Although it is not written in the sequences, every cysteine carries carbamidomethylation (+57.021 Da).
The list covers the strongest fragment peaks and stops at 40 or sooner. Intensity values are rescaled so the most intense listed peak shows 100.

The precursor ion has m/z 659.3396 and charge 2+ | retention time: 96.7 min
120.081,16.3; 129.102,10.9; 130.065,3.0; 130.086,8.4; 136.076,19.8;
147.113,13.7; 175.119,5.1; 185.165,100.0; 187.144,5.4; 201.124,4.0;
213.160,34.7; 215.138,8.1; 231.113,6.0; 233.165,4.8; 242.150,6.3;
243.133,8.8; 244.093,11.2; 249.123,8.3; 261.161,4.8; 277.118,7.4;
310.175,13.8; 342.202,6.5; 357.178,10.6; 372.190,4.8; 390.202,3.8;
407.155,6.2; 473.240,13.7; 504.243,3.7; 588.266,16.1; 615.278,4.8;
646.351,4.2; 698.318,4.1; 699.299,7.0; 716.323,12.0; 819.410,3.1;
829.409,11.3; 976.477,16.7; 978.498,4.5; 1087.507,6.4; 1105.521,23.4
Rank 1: VIEFLQDYYK [near certain]
Modified residues: none | Elemental formula: C64H92N12O18 | Error: -0.5 ppm | Bonds covered: 8 of 9 | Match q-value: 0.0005 | Order not fixed by the main ion series: V1-I2
Annotated peaks:
120.081,imm F
129.102,y1-H2O
130.086,y1-NH3
136.076,imm Y
147.113,y1
185.165,a2
213.160,b2
215.138,internal-IE-CO
233.165,internal-FL-CO
242.150,internal-LQ
243.133,internal-IE
244.093,internal-QD
249.123,internal-EF-CO
261.161,internal-FL
277.118,internal-EF
310.175,y2
342.202,b3
357.178,internal-LQD
372.190,internal-IEF-H2O
390.202,internal-IEF
407.155,internal-QDY
473.240,y3
504.243,internal-FLQD
588.266,y4
698.318,y5-H2O
699.299,y5-NH3
716.323,y5
829.409,y6
976.477,y7
1087.507,y8-H2O
1105.521,y8

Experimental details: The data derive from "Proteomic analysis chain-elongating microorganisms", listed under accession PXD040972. The sample: organism: Clostridium kluyveri-dominated enrichment culture; material: cell pellet; medium: mineral medium. Digestion: trypsin. Instrument: Q Exactive (fragmentation by HCD).